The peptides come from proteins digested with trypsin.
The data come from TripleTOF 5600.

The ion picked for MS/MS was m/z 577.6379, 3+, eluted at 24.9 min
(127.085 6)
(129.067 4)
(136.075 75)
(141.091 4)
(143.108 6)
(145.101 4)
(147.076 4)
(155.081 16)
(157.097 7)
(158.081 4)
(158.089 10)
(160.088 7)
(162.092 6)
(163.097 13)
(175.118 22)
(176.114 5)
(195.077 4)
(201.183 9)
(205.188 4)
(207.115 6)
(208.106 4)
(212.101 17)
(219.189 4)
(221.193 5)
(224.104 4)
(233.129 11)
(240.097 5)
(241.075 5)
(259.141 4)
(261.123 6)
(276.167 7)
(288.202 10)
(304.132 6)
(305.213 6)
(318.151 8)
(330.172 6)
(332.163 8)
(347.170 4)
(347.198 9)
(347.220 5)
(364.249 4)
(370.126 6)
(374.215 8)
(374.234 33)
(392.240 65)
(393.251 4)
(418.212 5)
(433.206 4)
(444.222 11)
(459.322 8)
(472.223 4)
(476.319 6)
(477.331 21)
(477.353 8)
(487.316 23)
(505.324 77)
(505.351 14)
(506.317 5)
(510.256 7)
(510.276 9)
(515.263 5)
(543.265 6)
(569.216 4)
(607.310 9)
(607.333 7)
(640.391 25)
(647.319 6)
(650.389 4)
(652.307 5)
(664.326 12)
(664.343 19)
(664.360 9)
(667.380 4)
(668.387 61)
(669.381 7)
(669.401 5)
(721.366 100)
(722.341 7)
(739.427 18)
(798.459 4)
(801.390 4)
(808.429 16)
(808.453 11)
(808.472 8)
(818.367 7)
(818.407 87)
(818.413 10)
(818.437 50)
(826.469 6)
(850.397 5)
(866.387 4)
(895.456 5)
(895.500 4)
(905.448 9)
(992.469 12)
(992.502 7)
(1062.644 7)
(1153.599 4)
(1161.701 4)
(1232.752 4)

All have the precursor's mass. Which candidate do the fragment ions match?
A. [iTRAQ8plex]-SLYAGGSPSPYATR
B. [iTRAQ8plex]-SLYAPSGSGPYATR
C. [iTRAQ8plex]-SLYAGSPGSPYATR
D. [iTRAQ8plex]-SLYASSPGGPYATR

D
Series b and y, matched ions: 10 for A, 11 for B, 10 for C and 15 for D.

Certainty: 99%
Identified fragments: 127.085 [internal PG-CO]; 136.075 [immonium Y]; 155.081 [internal PG]; 175.118 [y1]; 212.101 [internal PGG]; 233.129 [internal PY-CO]; 259.141 [y2-NH3]; 261.123 [internal PY]; 276.167 [y2]; 305.213 [intact tag]; 330.172 [y3-NH3]; 347.198 [y3]; 364.249 [a1]; 392.240 [b1]; 433.206 [internal PYAT]; 444.222 [y9-H2O(2+)]; 477.331 [a2]; 487.316 [b2-H2O]; 505.324 [b2]; 510.276 [y4]; 607.310 [y5]; 640.391 [a3]; 647.319 [y6-NH3]; 650.389 [b3-H2O]; 664.343 [y6]; 668.387 [b3]; 721.366 [y7]; 739.427 [b4]; 798.459 [a5]; 801.390 [y8-NH3]; 808.453 [b5-H2O]; 818.413 [y8]; 826.469 [b5]; 895.500 [b6-H2O]; 905.448 [y9]; 992.469 [y10]